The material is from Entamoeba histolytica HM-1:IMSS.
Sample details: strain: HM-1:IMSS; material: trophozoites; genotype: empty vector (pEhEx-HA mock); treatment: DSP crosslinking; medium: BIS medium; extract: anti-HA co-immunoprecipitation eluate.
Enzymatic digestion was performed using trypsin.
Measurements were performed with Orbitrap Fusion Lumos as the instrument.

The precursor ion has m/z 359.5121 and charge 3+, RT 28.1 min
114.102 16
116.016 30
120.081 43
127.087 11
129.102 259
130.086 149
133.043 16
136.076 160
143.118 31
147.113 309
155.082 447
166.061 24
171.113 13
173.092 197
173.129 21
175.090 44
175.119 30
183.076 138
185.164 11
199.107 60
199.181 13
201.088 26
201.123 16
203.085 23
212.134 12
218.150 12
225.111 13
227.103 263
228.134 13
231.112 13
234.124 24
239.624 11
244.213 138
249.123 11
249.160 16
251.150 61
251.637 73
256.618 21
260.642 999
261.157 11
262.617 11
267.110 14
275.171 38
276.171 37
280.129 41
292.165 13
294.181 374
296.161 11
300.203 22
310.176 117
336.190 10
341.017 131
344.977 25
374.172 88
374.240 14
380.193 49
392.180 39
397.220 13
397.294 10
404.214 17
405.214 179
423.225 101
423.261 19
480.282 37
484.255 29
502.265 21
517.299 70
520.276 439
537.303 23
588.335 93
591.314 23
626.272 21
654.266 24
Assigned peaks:
  147.11 y1 +K
  310.18 y2 +Y
  423.26 y3 +L
  212.13 y3++
  480.28 y4 +G
  537.30 y5 +G
  251.15 b2 +IH
  380.19 b3 +E
  654.27 b6 +C[Carbamidomethyl]GG
  129.10 y1-H2O
  130.09 y1-NH3
  292.17 y2-H2O
  520.28 y5-NH3
  260.64 y5-NH3++
  626.27 a6
  143.12 internal GL-CO
  171.11 internal GL
  228.13 internal GGL
  267.11 internal HE
  133.04 Imm-C(cam)
  136.08 Imm-Y
Sequence: IHEC[Carbamidomethyl]GGLYK (confidence 0.99)
Mods: carbamidomethylation on C4 | Molecular formula: C47H73N13O14S | Precursor error: +2.2 ppm | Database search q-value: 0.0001 | Taxon: Entamoeba histolytica | Measured neutral mass: 1075.514 Da | Residues whose order the peaks leave open: I1-H2